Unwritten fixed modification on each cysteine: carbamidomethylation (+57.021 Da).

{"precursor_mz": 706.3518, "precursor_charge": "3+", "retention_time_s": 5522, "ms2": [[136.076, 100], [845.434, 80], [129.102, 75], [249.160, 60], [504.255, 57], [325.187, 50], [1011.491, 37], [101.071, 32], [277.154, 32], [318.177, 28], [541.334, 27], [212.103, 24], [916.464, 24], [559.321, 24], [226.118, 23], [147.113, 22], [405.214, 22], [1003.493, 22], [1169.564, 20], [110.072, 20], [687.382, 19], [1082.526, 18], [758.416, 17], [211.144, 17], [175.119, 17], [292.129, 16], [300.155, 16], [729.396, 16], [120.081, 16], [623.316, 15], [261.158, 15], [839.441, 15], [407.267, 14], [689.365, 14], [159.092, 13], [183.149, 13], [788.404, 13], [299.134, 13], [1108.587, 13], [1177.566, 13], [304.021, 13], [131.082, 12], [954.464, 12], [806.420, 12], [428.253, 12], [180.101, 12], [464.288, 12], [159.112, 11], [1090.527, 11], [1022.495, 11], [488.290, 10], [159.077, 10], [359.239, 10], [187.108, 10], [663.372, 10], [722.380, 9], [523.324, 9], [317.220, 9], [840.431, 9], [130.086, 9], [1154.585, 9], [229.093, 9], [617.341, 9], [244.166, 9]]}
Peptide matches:
- IYQPLNPNSSSAGGNIWGNK	near certain
Modified residues: none | Formula: C93H141N27O30 | Share of listed intensity explained: 64% | Bond coverage: 14 of 19 | Observed mass: 2116.034 Da
Identified fragments: 101.071: Q immonium | 129.102: y1-H2O | 130.086: y1-NH3 | 131.082: y2++ | 136.076: Y immonium | 147.113: y1 | 159.077: internal SA | 159.092: W immonium | 183.149: internal PL-CO | 211.144: internal PL | 212.103: internal NP | 226.118: internal QP | 229.093: internal GGN | 249.160: a2 | 261.158: y2 | 277.154: b2 | 292.129: internal YQ | 299.134: internal PNS | 318.177: y3 | 325.187: internal PLN | 405.214: b3 | 504.255: y4 | 617.341: y5 | 623.316: internal PLNPNS | 729.396: b6 | 788.404: y7 | 845.434: y8 | 916.464: y9 | 1003.493: y10 | 1090.527: y11 | 1177.566: y12

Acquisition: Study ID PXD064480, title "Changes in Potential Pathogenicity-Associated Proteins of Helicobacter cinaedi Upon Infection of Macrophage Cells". The sample material stems from Helicobacter cinaedi CCUG 18818 = ATCC BAA-847. The proteins were cleaved with trypsin. Instrument: Q Exactive HF.